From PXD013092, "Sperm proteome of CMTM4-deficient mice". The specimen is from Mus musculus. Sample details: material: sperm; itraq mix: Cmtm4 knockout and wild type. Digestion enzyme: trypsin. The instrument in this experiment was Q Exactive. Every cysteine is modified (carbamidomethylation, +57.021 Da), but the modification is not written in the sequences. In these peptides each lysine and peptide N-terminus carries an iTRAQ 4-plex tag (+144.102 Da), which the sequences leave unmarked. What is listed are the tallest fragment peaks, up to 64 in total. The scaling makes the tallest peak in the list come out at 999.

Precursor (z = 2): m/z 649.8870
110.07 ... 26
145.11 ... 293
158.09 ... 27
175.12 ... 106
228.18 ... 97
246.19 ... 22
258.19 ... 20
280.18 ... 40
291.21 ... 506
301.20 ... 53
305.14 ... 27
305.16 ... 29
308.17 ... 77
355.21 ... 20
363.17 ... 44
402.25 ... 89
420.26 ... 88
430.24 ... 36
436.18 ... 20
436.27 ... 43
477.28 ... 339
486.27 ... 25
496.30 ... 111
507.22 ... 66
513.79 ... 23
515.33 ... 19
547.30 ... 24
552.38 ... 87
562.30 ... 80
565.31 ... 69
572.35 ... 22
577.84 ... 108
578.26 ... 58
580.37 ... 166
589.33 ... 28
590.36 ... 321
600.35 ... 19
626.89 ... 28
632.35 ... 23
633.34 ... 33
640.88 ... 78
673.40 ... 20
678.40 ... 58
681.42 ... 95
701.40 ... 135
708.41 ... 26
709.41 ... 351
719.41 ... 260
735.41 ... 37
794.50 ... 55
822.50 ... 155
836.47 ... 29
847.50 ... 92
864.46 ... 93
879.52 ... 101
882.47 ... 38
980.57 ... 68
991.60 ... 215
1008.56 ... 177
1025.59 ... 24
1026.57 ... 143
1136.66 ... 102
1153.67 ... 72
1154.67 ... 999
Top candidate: YKELGEK [0.99]
Monoisotopic mass: 1297.7607 Da
Precursor error: -1.0 ppm
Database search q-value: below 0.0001
Protein: Protein disulfide-isomerase A3 (Pdia3, P27773)
Taxon: Mus musculus
Neutral mass: 1297.759 Da
Stretches of unproven order: none
Peak labels: 145.11 tag ion; 280.18 a1; 291.21 y1; 308.17 b1; 402.25 y2-H2O; 420.26 y2; 477.28 y3; 496.30 y6^2; 515.33 int KEL; 552.38 a2; 572.35 y4-H2O; 580.37 b2; 590.36 y4; 640.88 precursor-H2O^2; 681.42 a3; 701.40 y5-H2O; 709.41 b3; 719.41 y5; 794.50 a4; 822.50 b4; 879.52 b5; 980.57 a6; 991.60 y6; 1008.56 b6